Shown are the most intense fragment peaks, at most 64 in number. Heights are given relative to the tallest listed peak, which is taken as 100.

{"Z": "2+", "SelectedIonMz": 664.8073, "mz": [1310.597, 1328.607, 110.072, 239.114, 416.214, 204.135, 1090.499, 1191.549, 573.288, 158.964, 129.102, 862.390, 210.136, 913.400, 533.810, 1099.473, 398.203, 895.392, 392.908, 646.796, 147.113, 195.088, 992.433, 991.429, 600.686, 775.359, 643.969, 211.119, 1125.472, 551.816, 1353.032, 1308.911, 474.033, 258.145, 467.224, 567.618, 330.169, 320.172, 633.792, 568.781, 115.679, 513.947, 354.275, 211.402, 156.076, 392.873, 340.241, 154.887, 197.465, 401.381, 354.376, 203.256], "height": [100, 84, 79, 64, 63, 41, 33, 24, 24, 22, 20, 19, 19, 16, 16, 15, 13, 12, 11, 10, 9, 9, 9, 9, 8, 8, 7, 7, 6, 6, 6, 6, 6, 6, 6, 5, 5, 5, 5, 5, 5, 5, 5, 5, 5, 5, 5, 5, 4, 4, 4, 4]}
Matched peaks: [(110.072, "Imm-H"), (129.102, "y(1)-18"), (147.113, "y(1)"), (204.135, "y(2)"), (211.119, "a(2)"), (239.114, "b(2)"), (320.172, "b(3)-18"), (330.169, "internal-TVE"), (398.203, "y(4)-18"), (416.214, "y(4)"), (467.224, "b(4)"), (775.359, "y(9)"), (862.390, "y(10)"), (895.392, "b(10)-18"), (913.400, "b(10)"), (991.429, "y(11)"), (992.433, "y(11)+i"), (1090.499, "y(12)"), (1125.472, "b(12)"), (1191.549, "y(13)"), (1328.607, "p")]
Sequences that fit: {"HTVESGSGGTPDGK": 0.99}
Modifications: none
Error: -0.3 ppm
Share of listed intensity explained: 61%
Measured neutral mass: 1327.600 Da

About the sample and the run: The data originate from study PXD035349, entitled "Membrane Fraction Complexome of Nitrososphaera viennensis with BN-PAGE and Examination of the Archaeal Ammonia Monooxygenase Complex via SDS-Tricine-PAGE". Source organism: Nitrososphaera viennensis EN76. Conditions of this sample: strain: EN76; material: membrane fraction; medium: freshwater medium with ammonium chloride and pyruvate; setting: continuous bioreactor culture; extract: n-dodecyl-beta-D-maltoside solubilised membrane proteins, gel bands. Proteins were proteolysed with trypsin. Recorded on Q Exactive HF. Fragments with a clear isotope pattern were recalculated as singly charged ions.